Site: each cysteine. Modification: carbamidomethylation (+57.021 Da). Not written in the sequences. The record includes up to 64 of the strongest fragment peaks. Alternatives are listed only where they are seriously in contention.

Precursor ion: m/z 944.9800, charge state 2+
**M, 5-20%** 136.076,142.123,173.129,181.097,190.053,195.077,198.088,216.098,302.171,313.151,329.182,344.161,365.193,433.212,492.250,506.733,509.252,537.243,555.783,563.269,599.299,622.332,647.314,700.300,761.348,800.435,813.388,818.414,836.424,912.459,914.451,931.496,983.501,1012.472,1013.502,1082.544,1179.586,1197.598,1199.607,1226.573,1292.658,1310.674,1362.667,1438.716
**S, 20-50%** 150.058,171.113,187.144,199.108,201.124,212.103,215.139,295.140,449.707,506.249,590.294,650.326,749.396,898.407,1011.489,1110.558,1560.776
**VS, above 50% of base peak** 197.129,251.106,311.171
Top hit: LTNPTYGDLNHLVSLTM
P(correct): 99%
Molecular formula: C83H133N21O27S | Monoisotopic mass: 1887.9400 Da | Precursor mass error: +2.9 ppm | Intensity explained: 41% | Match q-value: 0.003 | Observed mass: 1887.945 Da
Fragment annotation: 150.06 [y1]; 251.11 [y2]; 800.44 [y7]; 1199.61 [y11]; 1362.67 [y12]; 1560.78 [y14]; 215.14 [b2]; 329.18 [b3]; 1226.57 [b11]; 1438.72 [b13]; 433.21 [y4-H2O]; 197.13 [b2-H2O]; 311.17 [b3-H2O]; 187.14 [a2]; 295.14 [internal-TNP-H2O]; 302.17 [internal-SLT]; 313.15 [internal-TNP]; 365.19 [internal-LNH]; 136.08 [imm(Y)]

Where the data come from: The study covers Caenorhabditis elegans and Homo sapiens. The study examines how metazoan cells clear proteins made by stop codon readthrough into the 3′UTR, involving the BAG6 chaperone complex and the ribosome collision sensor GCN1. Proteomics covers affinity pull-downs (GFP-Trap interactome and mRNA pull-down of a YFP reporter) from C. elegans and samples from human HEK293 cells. Digestion was done with trypsin. Instrument = Q Exactive HF; fragmentation = HCD.